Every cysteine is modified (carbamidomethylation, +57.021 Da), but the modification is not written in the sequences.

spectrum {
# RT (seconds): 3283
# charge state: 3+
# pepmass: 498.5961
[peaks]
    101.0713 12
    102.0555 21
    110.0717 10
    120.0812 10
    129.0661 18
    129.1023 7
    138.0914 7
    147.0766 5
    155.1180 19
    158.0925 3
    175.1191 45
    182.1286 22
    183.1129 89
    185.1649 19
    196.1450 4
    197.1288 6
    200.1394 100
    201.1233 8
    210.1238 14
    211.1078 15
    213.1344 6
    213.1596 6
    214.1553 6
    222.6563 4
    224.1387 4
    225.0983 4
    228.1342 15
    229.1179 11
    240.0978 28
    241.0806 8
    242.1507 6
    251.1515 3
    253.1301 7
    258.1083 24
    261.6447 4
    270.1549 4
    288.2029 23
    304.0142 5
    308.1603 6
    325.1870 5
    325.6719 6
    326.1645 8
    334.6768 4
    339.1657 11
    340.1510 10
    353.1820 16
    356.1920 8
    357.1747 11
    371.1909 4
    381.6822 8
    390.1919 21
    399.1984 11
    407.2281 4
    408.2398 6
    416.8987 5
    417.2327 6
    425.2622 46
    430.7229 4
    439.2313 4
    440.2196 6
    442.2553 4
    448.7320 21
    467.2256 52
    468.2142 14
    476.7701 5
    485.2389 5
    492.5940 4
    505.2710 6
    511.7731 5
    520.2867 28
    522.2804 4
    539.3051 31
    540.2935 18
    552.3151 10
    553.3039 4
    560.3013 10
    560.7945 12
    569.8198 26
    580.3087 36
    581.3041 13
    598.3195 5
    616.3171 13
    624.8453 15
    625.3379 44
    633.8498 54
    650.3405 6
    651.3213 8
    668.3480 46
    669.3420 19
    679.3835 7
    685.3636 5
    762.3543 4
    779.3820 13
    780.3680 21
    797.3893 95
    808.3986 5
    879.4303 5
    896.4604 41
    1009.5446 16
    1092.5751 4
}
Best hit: QVEQLVEENHLR
Posterior probability: 0.99
Formula: C63H104N20O22; Monoisotopic mass: 1492.7634 Da; Error: +2.0 ppm; Share of listed intensity explained: 64%
Peak labels: {"y1 +R": 175.1191, "y2 +L": 288.2029, "y3 +H": 425.2622, "y3²⁺": 213.1344, "y4 +N": 539.3051, "y4²⁺": 270.1549, "y5 +E": 668.3480, "y5²⁺": 334.6768, "y6 +E": 797.3893, "y6²⁺": 399.1984, "y7 +V": 896.4604, "y7²⁺": 448.7320, "y8 +L": 1009.5446, "y8²⁺": 505.2710, "b2 +QV": 228.1342, "b3 +E": 357.1747, "b4 +Q": 485.2389, "b5 +L": 598.3195, "y1-NH3": 158.0925, "y3-NH3": 408.2398, "y4-NH3": 522.2804, "y4-NH3²⁺": 261.6447, "y5-H2O": 650.3405, "y5-NH3": 651.3213, "y5-H2O²⁺": 325.6719, "y5-NH3²⁺": 326.1645, "y6-H2O": 779.3820, "y6-NH3": 780.3680, "y6-H2O²⁺": 390.1919, "y7-NH3": 879.4303, "y7-NH3²⁺": 440.2196, "y9-H2O²⁺": 560.3013, "y9-NH3²⁺": 560.7945, "b2-H2O": 210.1238, "b2-NH3": 211.1078, "b3-H2O": 339.1657, "b3-NH3": 340.1510, "b4-H2O": 467.2256, "b5-H2O": 580.3087, "b6-H2O": 679.3835, "a1": 101.0713, "a2": 200.1394, "parent-H2O³⁺": 492.5940, "internal LV-CO": 185.1649, "internal VE-CO": 201.1233, "internal LV": 213.1596, "internal QL-CO": 214.1553, "internal VE": 229.1179, "internal EQ-H2O": 240.0978, "internal QL": 242.1507, "internal HL": 251.1515, "internal EQ": 258.1083, "internal EQL-H2O": 353.1820, "internal EQL": 371.1909, "imm E": 102.0555, "imm H": 110.0717}

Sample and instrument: Species of origin: Helicobacter cinaedi CCUG 18818 = ATCC BAA-847. Experimental condition: strain: ATCC BAA-847. Enzymatic digestion was performed using trypsin. MS instrument: Q Exactive HF.